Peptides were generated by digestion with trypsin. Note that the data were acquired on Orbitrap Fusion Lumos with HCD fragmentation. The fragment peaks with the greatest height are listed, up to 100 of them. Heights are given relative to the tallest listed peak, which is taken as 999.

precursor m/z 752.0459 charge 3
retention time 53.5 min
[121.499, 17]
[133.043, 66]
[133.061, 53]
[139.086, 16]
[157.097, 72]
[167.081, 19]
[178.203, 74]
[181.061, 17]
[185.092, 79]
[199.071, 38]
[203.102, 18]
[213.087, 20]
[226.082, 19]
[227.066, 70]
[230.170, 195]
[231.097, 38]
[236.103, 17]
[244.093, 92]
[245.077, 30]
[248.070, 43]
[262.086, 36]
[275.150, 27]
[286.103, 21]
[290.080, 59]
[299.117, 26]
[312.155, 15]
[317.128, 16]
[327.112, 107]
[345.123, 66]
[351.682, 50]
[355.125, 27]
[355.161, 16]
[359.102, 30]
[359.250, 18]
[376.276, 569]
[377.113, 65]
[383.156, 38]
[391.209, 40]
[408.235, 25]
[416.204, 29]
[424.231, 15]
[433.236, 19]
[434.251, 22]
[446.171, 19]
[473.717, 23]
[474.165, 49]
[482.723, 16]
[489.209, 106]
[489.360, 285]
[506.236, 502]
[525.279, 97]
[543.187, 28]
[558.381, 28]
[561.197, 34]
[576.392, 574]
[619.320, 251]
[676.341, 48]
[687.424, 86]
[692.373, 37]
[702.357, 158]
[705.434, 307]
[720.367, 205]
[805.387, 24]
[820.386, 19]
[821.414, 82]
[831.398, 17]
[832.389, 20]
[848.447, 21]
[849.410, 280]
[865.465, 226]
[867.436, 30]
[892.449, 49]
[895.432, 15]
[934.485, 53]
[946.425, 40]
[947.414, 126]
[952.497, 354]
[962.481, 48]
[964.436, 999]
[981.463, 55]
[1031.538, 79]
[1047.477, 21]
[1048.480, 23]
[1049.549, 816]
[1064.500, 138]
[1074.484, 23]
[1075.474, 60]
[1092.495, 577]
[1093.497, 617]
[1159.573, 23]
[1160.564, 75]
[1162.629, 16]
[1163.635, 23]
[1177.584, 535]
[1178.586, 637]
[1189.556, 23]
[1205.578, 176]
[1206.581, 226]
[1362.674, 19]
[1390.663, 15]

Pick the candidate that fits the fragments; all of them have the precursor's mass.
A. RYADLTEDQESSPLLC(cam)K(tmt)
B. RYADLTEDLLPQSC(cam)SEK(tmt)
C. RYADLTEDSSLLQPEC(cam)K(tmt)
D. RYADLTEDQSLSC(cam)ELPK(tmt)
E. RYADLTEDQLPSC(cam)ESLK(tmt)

Answer: E

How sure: 0.99
Marked peaks:
376.276 → y_1
489.360 → y_2
576.392 → y_3
705.434 → y_4
865.465 → y_5
433.236 → y_5 2+
952.497 → y_6
1049.549 → y_7
525.279 → y_7 2+
1162.629 → y_8
391.209 → b_3
506.236 → b_4
619.320 → b_5
720.367 → b_6
849.410 → b_7
964.436 → b_8
482.723 → b_8 2+
1092.495 → b_9
1205.578 → b_10
359.250 → y_1-NH3
558.381 → y_3-H2O
687.424 → y_4-H2O
424.231 → y_5-H2O 2+
934.485 → y_6-H2O
1031.538 → y_7-H2O
489.209 → b_4-NH3
702.357 → b_6-H2O
351.682 → b_6-H2O 2+
831.398 → b_7-H2O
832.389 → b_7-NH3
416.204 → b_7-H2O 2+
946.425 → b_8-H2O
947.414 → b_8-NH3
473.717 → b_8-H2O 2+
1074.484 → b_9-H2O
1075.474 → b_9-NH3
692.373 → a_6
821.414 → a_7
1064.500 → a_9
1177.584 → a_10
157.097 → PS-CO internal
167.081 → PS-H2O internal
185.092 → PS internal
203.102 → TE-CO internal
213.087 → TE-H2O internal
227.066 → ED-H2O internal
231.097 → TE internal
244.093 → DQ internal
245.077 → ED internal
248.070 → SC(cam) internal
262.086 → C(cam)E-CO internal
290.080 → C(cam)E internal
327.112 → PSC(cam)-H2O internal
345.123 → PSC(cam) internal
359.102 → SC(cam)E-H2O internal
377.113 → SC(cam)E internal
474.165 → PSC(cam)E internal
561.197 → PSC(cam)ES internal
133.043 → imm(C(cam))
230.170 → intact tag
1093.497 → b_9 isotope
1178.586 → a_10 isotope
1206.581 → b_10 isotope